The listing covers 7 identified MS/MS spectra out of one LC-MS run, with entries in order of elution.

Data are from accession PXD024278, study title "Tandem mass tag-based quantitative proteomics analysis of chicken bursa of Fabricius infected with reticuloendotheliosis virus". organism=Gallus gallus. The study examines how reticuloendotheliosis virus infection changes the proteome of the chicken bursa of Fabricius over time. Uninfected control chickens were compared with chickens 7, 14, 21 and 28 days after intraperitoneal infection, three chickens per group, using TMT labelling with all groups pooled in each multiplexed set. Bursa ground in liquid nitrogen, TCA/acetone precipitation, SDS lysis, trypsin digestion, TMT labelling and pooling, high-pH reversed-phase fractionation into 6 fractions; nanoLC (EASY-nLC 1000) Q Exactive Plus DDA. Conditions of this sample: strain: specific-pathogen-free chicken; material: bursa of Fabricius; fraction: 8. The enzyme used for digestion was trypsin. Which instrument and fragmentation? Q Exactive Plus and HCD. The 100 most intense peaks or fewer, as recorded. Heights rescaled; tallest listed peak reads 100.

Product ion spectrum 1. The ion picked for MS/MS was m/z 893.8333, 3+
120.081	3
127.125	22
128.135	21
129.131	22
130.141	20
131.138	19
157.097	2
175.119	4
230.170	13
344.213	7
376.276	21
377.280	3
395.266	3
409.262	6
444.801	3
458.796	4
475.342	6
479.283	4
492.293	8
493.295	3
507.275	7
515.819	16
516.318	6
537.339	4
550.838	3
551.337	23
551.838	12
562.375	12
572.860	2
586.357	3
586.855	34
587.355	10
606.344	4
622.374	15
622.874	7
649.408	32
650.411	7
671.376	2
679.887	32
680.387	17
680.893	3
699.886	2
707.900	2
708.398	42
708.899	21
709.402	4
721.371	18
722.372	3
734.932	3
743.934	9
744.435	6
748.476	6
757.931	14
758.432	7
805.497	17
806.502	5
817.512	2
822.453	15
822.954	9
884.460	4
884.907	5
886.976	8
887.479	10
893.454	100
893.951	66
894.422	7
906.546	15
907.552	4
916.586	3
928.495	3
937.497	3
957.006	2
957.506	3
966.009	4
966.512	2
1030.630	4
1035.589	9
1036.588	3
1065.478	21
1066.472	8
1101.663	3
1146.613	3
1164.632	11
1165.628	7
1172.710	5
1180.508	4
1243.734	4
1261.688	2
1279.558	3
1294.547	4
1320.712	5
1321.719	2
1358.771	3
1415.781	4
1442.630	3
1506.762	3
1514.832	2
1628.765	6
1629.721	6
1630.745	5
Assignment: (+229.16)-K(+229.16)TEVNAAADGVEETGVSSVK(+229.16) via the M+1 peak
Match probability: 99%
Mods: a TMT 6/10/11-plex tag on the N-terminus, a TMT 6/10/11-plex tag on K1 and a TMT 6/10/11-plex tag on K20 | Bonds covered: 17 of 19 | Protein match: Zinc finger and BTB domain-containing protein 11 (ZBTB11, A0A8V0XRC7) | Location: 614-633 | Organism: Gallus gallus | Measured neutral mass: 2678.478 Da (M+1 peak)
Fragment ions: 127.125 [tag reporter] | 128.135 [tag reporter] | 129.131 [tag reporter] | 130.141 [tag reporter] | 131.138 [tag reporter] | 157.097 [GV internal] | 230.170 [tag ion] | 376.276 [y1] | 377.280 [y1+i] | 409.262 [b3(2+)] | 458.796 [b4(2+)] | 475.342 [y2] | 515.819 [b5(2+)] | 516.318 [b5(2+)+i] | 551.337 [b6(2+)] | 551.838 [b6(2+)+i] | 562.375 [y3] | 586.855 [b7(2+)] | 587.355 [b7(2+)+i] | 622.374 [b8(2+)] | 622.874 [b8(2+)+i] | 649.408 [y4] | 650.411 [y4+i] | 671.376 [b9-17(2+)] | 679.887 [b9(2+)] | 680.387 [b9(2+)+i] | 680.893 [b9(2+)+2i] | 699.886 [b10-17(2+)] | 708.398 [b10(2+)] | 708.899 [b10(2+)+i] | 709.402 [b10(2+)+2i] | 748.476 [y5] | 757.931 [b11(2+)] | 758.432 [b11(2+)+i] | 805.497 [y6] | 806.502 [y6+i] | 817.512 [b3] | 822.453 [b12(2+)] | 822.954 [b12(2+)+i] | 886.976 [b13(2+)] | 887.479 [b13(2+)+i] | 906.546 [y7] | 907.552 [y7+i] | 916.586 [b4] | 928.495 [b14-18(2+)] | 937.497 [b14(2+)] | 957.006 [b15-18(2+)] | 957.506 [b15-18(2+)+i] | 966.009 [b15(2+)] | 966.512 [b15(2+)+i] | 1030.630 [b5] | 1035.589 [y8] | 1036.588 [y8+i] | 1101.663 [b6] | 1146.613 [y9-18] | 1164.632 [y9] | 1165.628 [y9+i] | 1172.710 [b7] | 1243.734 [b8] | 1320.712 [y11] | 1321.719 [y11+i] | 1358.771 [b9] | 1415.781 [b10]

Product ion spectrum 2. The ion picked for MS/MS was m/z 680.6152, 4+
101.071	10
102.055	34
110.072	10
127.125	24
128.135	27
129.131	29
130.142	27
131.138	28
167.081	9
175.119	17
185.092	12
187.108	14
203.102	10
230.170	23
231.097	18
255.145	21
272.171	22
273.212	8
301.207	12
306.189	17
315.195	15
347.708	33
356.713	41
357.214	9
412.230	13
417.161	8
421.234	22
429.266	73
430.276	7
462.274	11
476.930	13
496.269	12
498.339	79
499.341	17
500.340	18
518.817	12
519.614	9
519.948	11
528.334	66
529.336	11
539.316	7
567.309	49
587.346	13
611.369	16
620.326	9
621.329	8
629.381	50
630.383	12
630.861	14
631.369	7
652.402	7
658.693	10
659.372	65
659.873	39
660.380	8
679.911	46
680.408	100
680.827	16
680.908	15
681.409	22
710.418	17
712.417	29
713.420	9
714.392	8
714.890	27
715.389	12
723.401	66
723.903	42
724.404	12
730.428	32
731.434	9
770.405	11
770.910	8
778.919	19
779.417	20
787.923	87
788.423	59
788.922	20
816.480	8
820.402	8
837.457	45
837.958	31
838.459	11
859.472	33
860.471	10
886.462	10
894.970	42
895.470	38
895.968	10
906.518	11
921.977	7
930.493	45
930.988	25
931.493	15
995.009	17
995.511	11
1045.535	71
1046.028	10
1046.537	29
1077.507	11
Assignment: (+229.16)-AQVTTEADVEQGSHLGRPDLLPR via the M+1 peak
Match probability: 99%
Mods: a TMT 6/10/11-plex tag on the N-terminus | Bonds covered: 19 of 22 | Protein match: Phosphatidylinositol-4-phosphate 5-kinase type 1 alpha (PIP5K1A, A0A8V1ALV9) | Location: 486-508 | Organism: Gallus gallus | Measured neutral mass: 2718.432 Da (M+1 peak)
Fragment ions: 101.071 [imm Q] | 102.055 [imm E] | 110.072 [imm H] | 127.125 [tag reporter] | 128.135 [tag reporter] | 129.131 [tag reporter] | 130.142 [tag reporter] | 131.138 [tag reporter] | 175.119 [y1] | 185.092 [TT-18 internal] | 203.102 [TT internal] | 230.170 [tag ion] | 231.097 [TE internal] | 255.145 [y2-17] | 272.171 [y2] | 273.212 [a1] | 301.207 [b1] | 417.161 [TEAD internal] | 429.266 [b2] | 462.274 [y8(2+)] | 498.339 [y4] | 499.341 [y4+i] | 500.340 [a3] | 518.817 [y9(2+)] | 528.334 [b3] | 529.336 [b3+i] | 587.346 [y10(2+)] | 611.369 [b4-18] | 629.381 [b4] | 630.383 [b4+i] | 630.861 [y11(2+)] | 659.372 [y12(2+)] | 659.873 [y12(2+)+i] | 660.380 [y12(2+)+2i] | 710.418 [y6] | 712.417 [b5-18] | 713.420 [b5-18+i] | 714.392 [y13-18(2+)] | 714.890 [y13-17(2+)] | 715.389 [y13-17(2+)+i] | 723.401 [y13(2+)] | 723.903 [y13(2+)+i] | 724.404 [y13(2+)+2i] | 730.428 [b5] | 731.434 [b5+i] | 778.919 [y14-18(2+)] | 779.417 [y14-17(2+)] | 787.923 [y14(2+)] | 788.423 [y14(2+)+i] | 788.922 [y14(2+)+2i] | 837.457 [y15(2+)] | 837.958 [y15(2+)+i] | 838.459 [y15(2+)+2i] | 859.472 [b6] | 860.471 [b6+i] | 886.462 [y16-17(2+)] | 894.970 [y16(2+)] | 895.470 [y16(2+)+i] | 895.968 [y16(2+)+2i] | 906.518 [y8-17] | 921.977 [y17-17(2+)] | 995.009 [y18(2+)] | 995.511 [y18(2+)+i] | 1045.535 [b8] | 1046.537 [b8+i]

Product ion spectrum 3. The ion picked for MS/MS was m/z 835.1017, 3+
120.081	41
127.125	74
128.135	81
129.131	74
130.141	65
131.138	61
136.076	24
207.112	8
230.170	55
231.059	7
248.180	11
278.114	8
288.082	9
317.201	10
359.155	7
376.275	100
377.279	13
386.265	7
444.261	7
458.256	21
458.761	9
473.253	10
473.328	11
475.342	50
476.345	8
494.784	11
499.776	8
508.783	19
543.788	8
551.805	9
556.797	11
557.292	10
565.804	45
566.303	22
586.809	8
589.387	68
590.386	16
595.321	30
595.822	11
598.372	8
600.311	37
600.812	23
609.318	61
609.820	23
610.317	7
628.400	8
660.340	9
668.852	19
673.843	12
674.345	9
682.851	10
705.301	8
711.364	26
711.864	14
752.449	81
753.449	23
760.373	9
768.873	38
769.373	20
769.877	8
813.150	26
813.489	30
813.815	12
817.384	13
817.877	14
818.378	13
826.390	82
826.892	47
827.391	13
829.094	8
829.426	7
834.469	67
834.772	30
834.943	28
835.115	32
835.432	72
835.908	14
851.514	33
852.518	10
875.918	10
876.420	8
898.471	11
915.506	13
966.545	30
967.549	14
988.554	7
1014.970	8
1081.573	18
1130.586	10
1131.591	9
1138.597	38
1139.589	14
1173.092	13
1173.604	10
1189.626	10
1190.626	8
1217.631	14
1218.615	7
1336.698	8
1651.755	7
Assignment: (+229.16)-RLEASETNSFGN(+0.98)DVYNVK(+229.16) via the M+1 peak
Match probability: 90%
Mods: a TMT 6/10/11-plex tag on the N-terminus, deamidation on N12 and a TMT 6/10/11-plex tag on K18 | Bonds covered: 14 of 17 | Protein match: mRNA (guanine-N(7))-methyltransferase (RNMT, A0A8V0XB54) | Location: 81-98 | Organism: Gallus gallus | Measured neutral mass: 2502.283 Da (M+1 peak)
Fragment ions: 120.081 [imm F] | 127.125 [tag reporter] | 128.135 [tag reporter] | 129.131 [tag reporter] | 130.141 [tag reporter] | 131.138 [tag reporter] | 136.076 [imm Y] | 230.170 [tag ion] | 231.059 [N(+0.98)D internal] | 278.114 [YN internal] | 288.082 [GN(+0.98)D internal] | 376.275 [y1] | 377.279 [y1+i] | 386.265 [b1] | 458.256 [b6(2+)] | 458.761 [b6(2+)+i] | 475.342 [y2] | 476.345 [y2+i] | 499.776 [b7-18(2+)] | 508.783 [b7(2+)] | 556.797 [b8-18(2+)] | 557.292 [b8-17(2+)] | 565.804 [b8(2+)] | 566.303 [b8(2+)+i] | 589.387 [y3] | 590.386 [y3+i] | 600.311 [b9-18(2+)] | 600.812 [b9-18(2+)+i] | 609.318 [b9(2+)] | 609.820 [b9(2+)+i] | 610.317 [b9(2+)+2i] | 628.400 [b3] | 673.843 [b10-18(2+)] | 674.345 [b10-18(2+)+i] | 682.851 [b10(2+)] | 711.364 [b11(2+)] | 711.864 [b11(2+)+i] | 752.449 [y4] | 753.449 [y4+i] | 760.373 [b12-17(2+)] | 768.873 [b12(2+)] | 769.373 [b12(2+)+i] | 769.877 [b12(2+)+2i] | 817.384 [b13-18(2+)] | 826.390 [b13(2+)] | 826.892 [b13(2+)+i] | 827.391 [b13(2+)+2i] | 829.094 [parent-17(3+)] | 829.426 [parent-17(3+)+i] | 851.514 [y5] | 852.518 [y5+i] | 875.918 [b14(2+)] | 876.420 [b14(2+)+i] | 898.471 [b6-17] | 915.506 [b6] | 966.545 [y6] | 967.549 [y6+i] | 1081.573 [y7] | 1130.586 [b8] | 1131.591 [b8+i] | 1138.597 [y8] | 1189.626 [a9] | 1190.626 [a9+i] | 1217.631 [b9] | 1651.755 [b13]

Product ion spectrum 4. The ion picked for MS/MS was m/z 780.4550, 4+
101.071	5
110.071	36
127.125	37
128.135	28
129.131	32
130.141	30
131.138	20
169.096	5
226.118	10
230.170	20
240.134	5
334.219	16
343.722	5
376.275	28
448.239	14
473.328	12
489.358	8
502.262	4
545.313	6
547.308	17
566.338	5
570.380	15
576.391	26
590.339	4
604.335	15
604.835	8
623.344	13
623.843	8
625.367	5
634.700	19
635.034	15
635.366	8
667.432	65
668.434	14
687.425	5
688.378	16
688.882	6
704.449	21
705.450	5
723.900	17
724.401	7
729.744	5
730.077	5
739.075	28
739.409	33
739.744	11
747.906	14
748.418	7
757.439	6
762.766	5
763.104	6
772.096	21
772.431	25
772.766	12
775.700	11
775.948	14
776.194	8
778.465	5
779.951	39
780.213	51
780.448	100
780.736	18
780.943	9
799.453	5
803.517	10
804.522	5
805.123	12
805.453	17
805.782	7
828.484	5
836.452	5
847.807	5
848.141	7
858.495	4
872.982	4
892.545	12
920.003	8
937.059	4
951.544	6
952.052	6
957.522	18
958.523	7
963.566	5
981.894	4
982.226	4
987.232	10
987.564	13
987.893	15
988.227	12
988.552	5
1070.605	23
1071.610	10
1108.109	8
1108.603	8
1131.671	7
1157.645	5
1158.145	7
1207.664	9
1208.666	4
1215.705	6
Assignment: (+229.16)-SLDK(+229.16)NNDGK(+229.16)IEPSEVVQSLK(+229.16) via the M+2 peak
Match probability: 99%
Mods: a TMT 6/10/11-plex tag on the N-terminus, a TMT 6/10/11-plex tag on K4, a TMT 6/10/11-plex tag on K9 and a TMT 6/10/11-plex tag on K20 | Bonds covered: 9 of 19 | Protein match: Solute carrier family 25 member 24 (SLC25A24, A0A8V0Y723) | Location: 97-116 | Organism: Gallus gallus | Measured neutral mass: 3117.791 Da (M+2 peak)
Fragment ions: 101.071 [imm Q] | 127.125 [tag reporter] | 128.135 [tag reporter] | 129.131 [tag reporter] | 130.141 [tag reporter] | 131.138 [tag reporter] | 230.170 [tag ion] | 343.722 [y4-18(2+)] | 376.275 [y1] | 489.358 [y2] | 545.313 [b3] | 576.391 [y3] | 623.344 [b7(2+)] | 623.843 [b7(2+)+i] | 634.700 [b11(3+)] | 635.034 [b11(3+)+i] | 635.366 [b11(3+)+2i] | 687.425 [y4-17] | 704.449 [y4] | 705.450 [y4+i] | 739.075 [b14(3+)] | 739.409 [b14(3+)+i] | 739.744 [b14(3+)+2i] | 772.096 [b15(3+)] | 772.431 [b15(3+)+i] | 772.766 [b15(3+)+2i] | 775.700 [parent-17(4+)] | 775.948 [parent-17(4+)+i] | 776.194 [parent-17(4+)+2i] | 779.951 [parent(4+)] | 803.517 [y5] | 804.522 [y5+i] | 805.123 [b16(3+)] | 805.453 [b16(3+)+i] | 805.782 [b16(3+)+2i] | 847.807 [b17(3+)] | 848.141 [b17(3+)+i] | 951.544 [b11(2+)] | 952.052 [b11(2+)+i] | 1108.109 [b14(2+)] | 1108.603 [b14(2+)+i] | 1157.645 [b15(2+)] | 1158.145 [b15(2+)+i] | 1215.705 [y9]

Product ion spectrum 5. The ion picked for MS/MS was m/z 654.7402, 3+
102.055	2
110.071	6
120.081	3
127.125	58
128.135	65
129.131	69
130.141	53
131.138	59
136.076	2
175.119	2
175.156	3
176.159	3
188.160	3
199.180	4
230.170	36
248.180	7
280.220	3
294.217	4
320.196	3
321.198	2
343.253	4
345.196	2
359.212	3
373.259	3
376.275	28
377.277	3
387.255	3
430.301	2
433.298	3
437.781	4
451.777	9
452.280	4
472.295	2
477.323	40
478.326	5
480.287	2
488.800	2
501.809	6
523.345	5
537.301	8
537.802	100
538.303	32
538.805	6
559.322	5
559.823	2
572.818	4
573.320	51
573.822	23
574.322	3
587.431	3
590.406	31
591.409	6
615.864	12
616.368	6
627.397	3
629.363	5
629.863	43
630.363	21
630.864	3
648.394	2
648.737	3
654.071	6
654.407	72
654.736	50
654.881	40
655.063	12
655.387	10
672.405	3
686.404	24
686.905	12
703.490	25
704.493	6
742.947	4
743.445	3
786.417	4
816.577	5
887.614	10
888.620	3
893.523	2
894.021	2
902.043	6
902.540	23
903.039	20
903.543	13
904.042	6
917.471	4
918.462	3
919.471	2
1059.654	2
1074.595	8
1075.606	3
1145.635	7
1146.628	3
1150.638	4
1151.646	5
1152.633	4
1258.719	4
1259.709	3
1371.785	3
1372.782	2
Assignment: (+229.16)-K(+229.16)WEGDAILITK(+229.16) via the M+1 peak
Match probability: 99%
Mods: a TMT 6/10/11-plex tag on the N-terminus, a TMT 6/10/11-plex tag on K1 and a TMT 6/10/11-plex tag on K11 | Bonds covered: 10 of 10 | Protein match: DNA repair and recombination protein RAD54B (RAD54B, Q9DG67) | Location: 145-155 | Organism: Gallus gallus | Measured neutral mass: 1961.199 Da (M+1 peak)
Fragment ions: 102.055 [imm E] | 127.125 [tag reporter] | 128.135 [tag reporter] | 129.131 [tag reporter] | 130.141 [tag reporter] | 131.138 [tag reporter] | 230.170 [tag ion] | 294.217 [b1(2+)] | 376.275 [y1] | 377.277 [y1+i] | 387.255 [b2(2+)] | 451.777 [b3(2+)] | 452.280 [b3(2+)+i] | 477.323 [y2] | 478.326 [y2+i] | 480.287 [b4(2+)] | 537.802 [b5(2+)] | 538.303 [b5(2+)+i] | 538.805 [b5(2+)+2i] | 573.320 [b6(2+)] | 573.822 [b6(2+)+i] | 574.322 [b6(2+)+2i] | 587.431 [b1] | 590.406 [y3] | 591.409 [y3+i] | 629.863 [b7(2+)] | 630.363 [b7(2+)+i] | 630.864 [b7(2+)+2i] | 654.407 [parent(3+)] | 654.736 [parent(3+)+i] | 686.404 [b8(2+)] | 686.905 [b8(2+)+i] | 703.490 [y4] | 704.493 [y4+i] | 742.947 [b9(2+)] | 743.445 [b9(2+)+i] | 816.577 [y5] | 887.614 [y6] | 888.620 [y6+i] | 902.540 [b3] | 903.543 [b3+i] | 1059.654 [y8] | 1074.595 [b5] | 1075.606 [b5+i] | 1145.635 [b6] | 1146.628 [b6+i] | 1258.719 [b7]

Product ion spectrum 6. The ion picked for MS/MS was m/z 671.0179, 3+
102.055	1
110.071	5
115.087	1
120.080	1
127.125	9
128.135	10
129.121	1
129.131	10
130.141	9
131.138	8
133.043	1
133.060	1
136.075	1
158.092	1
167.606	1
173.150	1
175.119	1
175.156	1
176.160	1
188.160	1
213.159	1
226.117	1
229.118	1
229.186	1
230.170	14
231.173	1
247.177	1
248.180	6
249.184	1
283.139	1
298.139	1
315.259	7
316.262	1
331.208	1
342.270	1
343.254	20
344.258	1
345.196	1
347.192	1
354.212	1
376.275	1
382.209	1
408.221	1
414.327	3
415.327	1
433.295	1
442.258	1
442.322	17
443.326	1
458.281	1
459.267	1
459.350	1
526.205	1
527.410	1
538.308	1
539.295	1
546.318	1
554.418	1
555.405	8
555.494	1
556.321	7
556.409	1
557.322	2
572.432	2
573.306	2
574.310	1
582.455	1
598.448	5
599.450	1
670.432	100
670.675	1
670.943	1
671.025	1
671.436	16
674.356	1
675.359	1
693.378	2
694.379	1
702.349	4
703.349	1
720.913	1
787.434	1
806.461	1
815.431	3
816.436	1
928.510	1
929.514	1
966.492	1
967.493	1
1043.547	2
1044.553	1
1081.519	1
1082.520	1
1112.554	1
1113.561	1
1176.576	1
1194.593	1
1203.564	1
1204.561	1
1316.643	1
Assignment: (+229.16)-DLDELIDC(+57.02)LHPQGVR via the M+2 peak
Match probability: 99%
Mods: a TMT 6/10/11-plex tag on the N-terminus and carbamidomethylation on C8 | Bonds covered: 13 of 14 | Protein match: Tyrosine-protein kinase BAZ1B (BAZ1B, A0A8V1AMK9) | Location: 998-1012 | Organism: Gallus gallus | Measured neutral mass: 2010.032 Da (M+2 peak)
Fragment ions: 102.055 [imm E] | 110.071 [imm H] | 127.125 [tag reporter] | 128.135 [tag reporter] | 129.131 [tag reporter] | 130.141 [tag reporter] | 131.138 [tag reporter] | 133.043 [imm C(cam)] | 158.092 [y1-17] | 175.119 [y1] | 230.170 [tag ion] | 231.173 [tag ion+i] | 283.139 [PQG internal] | 331.208 [y3] | 345.196 [b1] | 347.192 [y6(2+)] | 382.209 [PQGV internal] | 458.281 [b2] | 459.267 [y4] | 526.205 [DC(+57.02)LH internal] | 539.295 [y5-17] | 556.321 [y5] | 557.322 [y5+i] | 573.306 [b3] | 574.310 [b3+i] | 674.356 [a4] | 675.359 [a4+i] | 693.378 [y6] | 694.379 [y6+i] | 702.349 [b4] | 703.349 [b4+i] | 787.434 [a5] | 806.461 [y7] | 815.431 [b5] | 816.436 [b5+i] | 928.510 [b6] | 929.514 [b6+i] | 966.492 [y8] | 967.493 [y8+i] | 1043.547 [b7] | 1044.553 [b7+i] | 1081.519 [y9] | 1082.520 [y9+i] | 1194.593 [y10] | 1203.564 [b8] | 1204.561 [b8+i]

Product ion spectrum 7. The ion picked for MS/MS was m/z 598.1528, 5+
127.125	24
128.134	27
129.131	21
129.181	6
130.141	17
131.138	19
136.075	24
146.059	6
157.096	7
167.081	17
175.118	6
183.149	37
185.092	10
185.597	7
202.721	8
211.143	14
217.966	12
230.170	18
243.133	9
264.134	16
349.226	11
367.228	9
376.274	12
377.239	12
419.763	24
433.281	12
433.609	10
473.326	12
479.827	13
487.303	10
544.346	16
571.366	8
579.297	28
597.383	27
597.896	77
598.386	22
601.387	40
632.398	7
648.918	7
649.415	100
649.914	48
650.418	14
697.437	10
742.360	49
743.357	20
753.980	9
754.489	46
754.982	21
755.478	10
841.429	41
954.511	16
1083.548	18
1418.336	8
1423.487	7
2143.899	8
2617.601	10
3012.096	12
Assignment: (+229.16)-GYEYVLEPSPIPLPLEK(+229.16)PQK(+229.16) via the M+2 peak
Match probability: 99%
Mods: a TMT 6/10/11-plex tag on the N-terminus, a TMT 6/10/11-plex tag on K17 and a TMT 6/10/11-plex tag on K20 | Bonds covered: 11 of 19 | Measured neutral mass: 2985.728 Da (M+2 peak)
Fragment ions: 127.125 [tag reporter] | 128.134 [tag reporter] | 129.131 [tag reporter] | 130.141 [tag reporter] | 131.138 [tag reporter] | 136.075 [imm Y] | 157.096 [PS-28 internal] | 167.081 [PS-18 internal] | 183.149 [PI-28 internal] | 185.092 [PS internal] | 211.143 [PI internal] | 230.170 [tag ion] | 243.133 [LE internal] | 376.274 [y1] | 433.281 [y7(3+)] | 479.827 [y4(2+)] | 487.303 [y2-17] | 544.346 [y5(2+)] | 579.297 [b3] | 601.387 [y3] | 649.415 [y7(2+)] | 649.914 [y7(2+)+i] | 650.418 [y7(2+)+2i] | 697.437 [y8-17(2+)] | 742.360 [b4] | 743.357 [b4+i] | 754.489 [y9(2+)] | 841.429 [b5] | 954.511 [b6] | 1083.548 [b7]